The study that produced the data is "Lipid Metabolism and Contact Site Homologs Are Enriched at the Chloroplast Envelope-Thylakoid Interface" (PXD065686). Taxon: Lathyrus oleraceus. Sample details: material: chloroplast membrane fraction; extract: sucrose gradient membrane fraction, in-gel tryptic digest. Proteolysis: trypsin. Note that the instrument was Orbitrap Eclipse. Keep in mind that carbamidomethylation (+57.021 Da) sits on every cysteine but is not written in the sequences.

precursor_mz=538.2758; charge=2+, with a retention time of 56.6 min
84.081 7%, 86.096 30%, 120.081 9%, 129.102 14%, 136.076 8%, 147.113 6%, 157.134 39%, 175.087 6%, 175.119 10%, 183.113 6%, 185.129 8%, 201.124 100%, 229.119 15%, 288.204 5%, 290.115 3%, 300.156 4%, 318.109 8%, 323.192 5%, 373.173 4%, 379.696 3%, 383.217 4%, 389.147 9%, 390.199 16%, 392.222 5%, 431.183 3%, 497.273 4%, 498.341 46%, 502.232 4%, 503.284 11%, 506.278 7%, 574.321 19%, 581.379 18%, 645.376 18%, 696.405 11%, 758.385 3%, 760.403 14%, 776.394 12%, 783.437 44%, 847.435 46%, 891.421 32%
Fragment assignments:
175.119: y1 +R
288.204: y2 +L
498.341: y4 +PL
645.376: y5 +M(ox)
323.192: y5(2+)
760.403: y6 +D
847.435: y7 +S
229.119: b2 +DL
431.183: b4 +SD
581.379: y5-CH4SO
696.405: y6-CH4SO
783.437: y7-CH4SO
201.124: a2
506.278: precursor-CH4SO(2+)
86.096: immonium L/I
Best candidate: DLSDM(ox)PLLR
Estimated confidence: 99%
Modified residues: oxidation on M5; Elemental formula: C45H78N12O16S; Theoretical neutral mass: 1074.5379 Da; Precursor error: -0.8 ppm; Bond coverage: 6 of 8; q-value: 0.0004